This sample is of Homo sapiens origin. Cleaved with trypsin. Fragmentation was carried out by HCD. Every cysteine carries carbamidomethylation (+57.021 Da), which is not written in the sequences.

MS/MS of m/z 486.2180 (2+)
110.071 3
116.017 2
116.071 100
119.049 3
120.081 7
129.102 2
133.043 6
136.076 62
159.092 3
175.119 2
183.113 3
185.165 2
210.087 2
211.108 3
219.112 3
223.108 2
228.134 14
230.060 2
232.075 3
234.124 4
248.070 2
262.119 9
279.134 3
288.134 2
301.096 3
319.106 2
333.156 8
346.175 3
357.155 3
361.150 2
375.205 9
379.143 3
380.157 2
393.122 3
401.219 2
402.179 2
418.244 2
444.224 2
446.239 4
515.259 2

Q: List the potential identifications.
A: INFACSYP
Posterior probability: 95%

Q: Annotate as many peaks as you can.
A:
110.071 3 ?
116.017 2 ?
116.071 100 y_1
119.049 3 ?
120.081 7 imm(F)
129.102 2 ?
133.043 6 imm(C(cam))
136.076 62 imm(Y)
159.092 3 ?
175.119 2 ?
183.113 3 ?
185.165 2 ?
210.087 2 ?
211.108 3 b_2-NH3
219.112 3 int FA
223.108 2 ?
228.134 14 b_2
230.060 2 int CS-H2O
232.075 3 int AC
234.124 4 int NF-CO
248.070 2 int CS
262.119 9 int NF
279.134 3 y_2
288.134 2 ?
301.096 3 int ACS-H2O
319.106 2 int ACS
333.156 8 int NFA
346.175 3 ?
357.155 3 ?
361.150 2 ?
375.205 9 b_3
379.143 3 int FAC
380.157 2 ?
393.122 3 ?
401.219 2 ?
402.179 2 ?
418.244 2 a_4
444.224 2 ?
446.239 4 b_4
515.259 2 ?

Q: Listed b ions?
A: b2, b3 and b4.